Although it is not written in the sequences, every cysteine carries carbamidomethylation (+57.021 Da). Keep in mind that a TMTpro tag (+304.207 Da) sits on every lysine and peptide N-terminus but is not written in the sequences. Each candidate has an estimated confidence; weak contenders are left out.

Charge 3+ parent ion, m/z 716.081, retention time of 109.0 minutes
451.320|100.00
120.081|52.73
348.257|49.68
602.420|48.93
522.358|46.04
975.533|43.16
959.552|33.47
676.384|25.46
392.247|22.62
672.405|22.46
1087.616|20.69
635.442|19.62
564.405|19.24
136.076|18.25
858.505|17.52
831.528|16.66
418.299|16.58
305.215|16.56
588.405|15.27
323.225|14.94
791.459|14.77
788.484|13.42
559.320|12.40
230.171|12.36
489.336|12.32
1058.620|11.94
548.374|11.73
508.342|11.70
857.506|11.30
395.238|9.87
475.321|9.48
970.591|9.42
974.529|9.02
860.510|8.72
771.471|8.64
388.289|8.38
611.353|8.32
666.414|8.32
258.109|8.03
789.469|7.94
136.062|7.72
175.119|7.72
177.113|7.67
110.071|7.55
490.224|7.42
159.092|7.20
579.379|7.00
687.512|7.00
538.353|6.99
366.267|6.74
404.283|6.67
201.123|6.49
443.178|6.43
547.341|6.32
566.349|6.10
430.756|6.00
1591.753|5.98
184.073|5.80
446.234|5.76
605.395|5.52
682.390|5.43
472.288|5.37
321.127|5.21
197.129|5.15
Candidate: LEEIADLVTSVLSSPIR (confidence 99%)
Chemical formula: C89[13C]7H165N21[15N]2O31 | Intensity explained: 25% | Cleavages seen: 14 of 16 | From protein: RCG23322, isoform CRA_a (Ppp4r3b, A6JQA6) | Organism: Rattus norvegicus | Observed mass: 2145.221 Da | Order not shown by the fragments: S14-I16
Annotated peaks: 175.119 [y1]; 305.215 [cleaved tag]; 418.299 [b1]; 472.288 [y4]; 547.341 [b2]; 559.320 [y5]; 672.405 [y6]; 676.384 [b3]; 771.471 [y7]; 789.469 [b4]; 858.505 [y8]; 860.510 [b5]; 959.552 [y9]; 975.533 [b6]; 1058.620 [y10]

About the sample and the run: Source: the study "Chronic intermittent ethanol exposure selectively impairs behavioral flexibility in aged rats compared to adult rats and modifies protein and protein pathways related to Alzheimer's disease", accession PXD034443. Sampled organism(s): Rattus norvegicus. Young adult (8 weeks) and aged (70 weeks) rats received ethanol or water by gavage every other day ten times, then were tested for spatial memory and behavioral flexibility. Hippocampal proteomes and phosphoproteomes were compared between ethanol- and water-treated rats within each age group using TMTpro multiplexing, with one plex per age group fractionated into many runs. Proteins were subjected to digestion with trypsin. Analysis was carried out on Q Exactive HF.